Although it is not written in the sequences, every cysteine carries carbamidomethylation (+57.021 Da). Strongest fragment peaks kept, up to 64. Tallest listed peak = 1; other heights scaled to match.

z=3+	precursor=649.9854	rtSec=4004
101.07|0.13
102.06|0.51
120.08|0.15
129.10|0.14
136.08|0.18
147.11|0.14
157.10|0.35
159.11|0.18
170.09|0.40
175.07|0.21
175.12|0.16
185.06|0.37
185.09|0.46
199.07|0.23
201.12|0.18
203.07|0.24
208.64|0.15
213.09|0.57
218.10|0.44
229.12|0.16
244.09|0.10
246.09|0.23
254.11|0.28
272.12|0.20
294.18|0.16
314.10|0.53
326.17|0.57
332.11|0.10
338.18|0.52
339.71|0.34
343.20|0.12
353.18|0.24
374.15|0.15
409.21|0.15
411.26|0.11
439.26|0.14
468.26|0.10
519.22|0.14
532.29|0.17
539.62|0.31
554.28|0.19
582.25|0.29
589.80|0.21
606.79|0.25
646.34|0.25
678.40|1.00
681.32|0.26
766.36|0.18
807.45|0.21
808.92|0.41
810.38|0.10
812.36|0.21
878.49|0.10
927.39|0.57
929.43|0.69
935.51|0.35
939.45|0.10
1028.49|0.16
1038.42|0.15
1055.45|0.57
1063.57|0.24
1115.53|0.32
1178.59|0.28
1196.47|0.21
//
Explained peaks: 102.06 -> immonium E, 175.07 -> a2, 175.12 -> y1, 185.06 -> b2-H2O, 203.07 -> b2, 244.09 -> int(DGA), 314.10 -> b3-H2O, 326.17 -> int(PDI), 332.11 -> b3, 339.71 -> y6 2+, 439.26 -> int(PDII), 468.26 -> y9 2+, 532.29 -> y11 2+, 539.62 -> y16 3+, 554.28 -> int(PDIID), 589.80 -> y12 2+, 646.34 -> y13 2+, 678.40 -> y6, 807.45 -> y7, 808.92 -> y16 2+, 878.49 -> y8, 935.51 -> y9, 1063.57 -> y11, 1178.59 -> y12
Peptide: DSEPDIIDGAGAEPGHVIR (near certain, 99%)
Modified residues: none
Elemental formula: C82H130N24O31
Calculated monoisotopic mass: 1946.9334 Da
Mass error: +0.5 ppm
Residues whose order the peaks leave open: D1-S2, P4-I6, G9-A10, P14-I18
Looks chimeric with: NMQDMVEDYR, charge 2, m/z 650.77; its peaks: 246.09 -> b2, 338.18 -> y2, 374.15 -> b3, 582.25 -> y4, 681.32 -> y5, 812.36 -> y6, 927.39 -> y7, 1055.45 -> y8

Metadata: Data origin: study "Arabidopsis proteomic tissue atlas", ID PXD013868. Sampled organism(s): Arabidopsis thaliana. Recorded for this sample: strain: Columbia-0; genotype: wild type. The peptides come from proteins digested with trypsin. Instrument = Q Exactive HF; fragmentation = HCD.